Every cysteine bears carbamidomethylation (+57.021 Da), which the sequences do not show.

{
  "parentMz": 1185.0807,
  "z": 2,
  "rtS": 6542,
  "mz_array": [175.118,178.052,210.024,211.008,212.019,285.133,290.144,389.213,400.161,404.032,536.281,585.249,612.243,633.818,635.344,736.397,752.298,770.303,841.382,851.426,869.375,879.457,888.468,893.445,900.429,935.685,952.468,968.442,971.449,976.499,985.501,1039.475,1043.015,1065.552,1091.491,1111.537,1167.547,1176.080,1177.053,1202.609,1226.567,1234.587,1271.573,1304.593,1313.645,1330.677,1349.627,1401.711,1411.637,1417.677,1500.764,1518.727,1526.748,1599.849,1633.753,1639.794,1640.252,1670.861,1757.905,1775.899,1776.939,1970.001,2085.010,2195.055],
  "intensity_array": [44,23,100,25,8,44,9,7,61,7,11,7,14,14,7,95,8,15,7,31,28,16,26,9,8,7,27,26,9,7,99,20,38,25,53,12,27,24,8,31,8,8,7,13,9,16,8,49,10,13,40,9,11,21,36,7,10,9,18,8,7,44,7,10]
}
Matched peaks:
mz,ion
175.118,y1
290.144,y2
389.213,y3
536.281,y4
635.344,y5
736.397,y6
851.426,y7
952.468,y8
1065.552,y9
1202.609,y10
1330.677,y11
1401.711,y12
1500.764,y13
1599.849,y14
1670.861,y15
1757.905,y16
879.457,y16^2+
1970.001,y18
985.501,y18^2+
2085.010,y19
1043.015,y19^2+
1111.537,y20^2+
285.133,b2
400.161,b3
612.243,b5
770.303,b7
869.375,b8
968.442,b9
1039.475,b10
1167.547,b11
1304.593,b12
1417.677,b13
1518.727,b14
1633.753,b15
2195.055,b20
1313.645,y11-NH3
976.499,y18-H2O^2+
752.298,b7-H2O
841.382,a8
1176.080,prec-H2O^2+
Top hit: FHDPDSAVVAQHLTN(deam)TVFVDR 99%
Theoretical neutral mass: 2368.1448 Da | Explained intensity: 73% | Backbone bonds with an ion: 19 of 20 | Stretches of unproven order: P4-D5

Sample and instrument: Species listed for the study: Homo sapiens and Mus musculus. Peptides were produced with trypsin as the protease. The experiment used Q Exactive as its mass spectrometer.